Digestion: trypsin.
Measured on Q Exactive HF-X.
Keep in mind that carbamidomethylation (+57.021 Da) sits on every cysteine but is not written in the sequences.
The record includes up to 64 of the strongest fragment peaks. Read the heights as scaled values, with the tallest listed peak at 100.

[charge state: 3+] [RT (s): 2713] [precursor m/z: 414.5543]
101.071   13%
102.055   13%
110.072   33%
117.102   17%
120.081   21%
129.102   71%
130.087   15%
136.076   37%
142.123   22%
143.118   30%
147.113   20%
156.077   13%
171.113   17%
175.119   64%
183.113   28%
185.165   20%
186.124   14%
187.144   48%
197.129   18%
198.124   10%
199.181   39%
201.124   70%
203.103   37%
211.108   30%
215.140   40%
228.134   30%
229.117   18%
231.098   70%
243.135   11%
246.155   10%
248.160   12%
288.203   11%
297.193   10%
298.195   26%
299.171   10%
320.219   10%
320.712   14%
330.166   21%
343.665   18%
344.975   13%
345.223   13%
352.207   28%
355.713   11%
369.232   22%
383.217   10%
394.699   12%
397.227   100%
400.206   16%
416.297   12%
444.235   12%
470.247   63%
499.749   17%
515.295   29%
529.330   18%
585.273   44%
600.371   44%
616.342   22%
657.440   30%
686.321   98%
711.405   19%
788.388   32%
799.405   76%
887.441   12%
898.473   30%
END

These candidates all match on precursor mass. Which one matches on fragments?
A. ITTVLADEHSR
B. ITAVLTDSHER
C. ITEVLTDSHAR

Which one? C, ITEVLTDSHAR. Number of matched b and y ions: 2 for A, 2 for B and 11 for C.

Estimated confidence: near certain
Fragment matches: immonium E (102.055), immonium H (110.072), y1 (175.119), a2 (187.144), b2-18 (197.129), b2 (215.140), y2 (246.155), int. TEV (330.166), y6^2+ (343.665), y3 (383.217), y7^2+ (400.206), y4 (470.247), y5 (585.273), y6 (686.321), y7 (799.405), y8 (898.473)